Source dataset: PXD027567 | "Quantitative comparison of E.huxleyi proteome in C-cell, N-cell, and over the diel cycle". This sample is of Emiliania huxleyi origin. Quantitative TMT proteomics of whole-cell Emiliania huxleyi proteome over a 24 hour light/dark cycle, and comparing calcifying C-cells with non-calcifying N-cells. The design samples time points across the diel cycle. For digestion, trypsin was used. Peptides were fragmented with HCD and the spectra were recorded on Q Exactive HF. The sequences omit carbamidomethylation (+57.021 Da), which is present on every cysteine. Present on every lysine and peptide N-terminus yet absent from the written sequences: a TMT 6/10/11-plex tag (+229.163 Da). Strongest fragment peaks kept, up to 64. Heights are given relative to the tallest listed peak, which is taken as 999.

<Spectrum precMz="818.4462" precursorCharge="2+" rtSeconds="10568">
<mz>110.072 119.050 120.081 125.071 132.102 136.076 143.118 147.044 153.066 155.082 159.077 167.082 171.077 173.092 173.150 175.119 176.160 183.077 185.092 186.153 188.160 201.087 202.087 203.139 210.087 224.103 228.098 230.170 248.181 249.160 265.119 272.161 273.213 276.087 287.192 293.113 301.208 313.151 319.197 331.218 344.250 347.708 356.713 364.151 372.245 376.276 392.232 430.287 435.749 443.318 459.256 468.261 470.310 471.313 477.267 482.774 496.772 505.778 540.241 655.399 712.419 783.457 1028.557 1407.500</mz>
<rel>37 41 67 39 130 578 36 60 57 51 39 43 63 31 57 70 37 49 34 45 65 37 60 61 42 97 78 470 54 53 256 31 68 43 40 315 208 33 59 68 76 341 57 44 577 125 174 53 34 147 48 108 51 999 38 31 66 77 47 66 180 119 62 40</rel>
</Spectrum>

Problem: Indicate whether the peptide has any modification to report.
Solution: The answer is no.

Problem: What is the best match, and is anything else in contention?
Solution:
#1 AAVPSGASTGIYEAL (99%)

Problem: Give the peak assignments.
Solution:
y1 132.102
immonium Y 136.076
int. AS 159.077
int. PS-18 167.082
int. EA-28 173.092
int. EA-18 183.077
int. PS 185.092
int. EA 201.087
y2 203.139
cleaved tag 230.170
int. YE-28 265.119
int. TGI 272.161
a1 273.213
int. YE 293.113
b1 301.208
int. PSGA 313.151
a2 344.250
int. YEA 364.151
b2 372.245
a3 443.318
b3 471.313
b5 655.399
b6 712.419
b7 783.457
b10 1028.557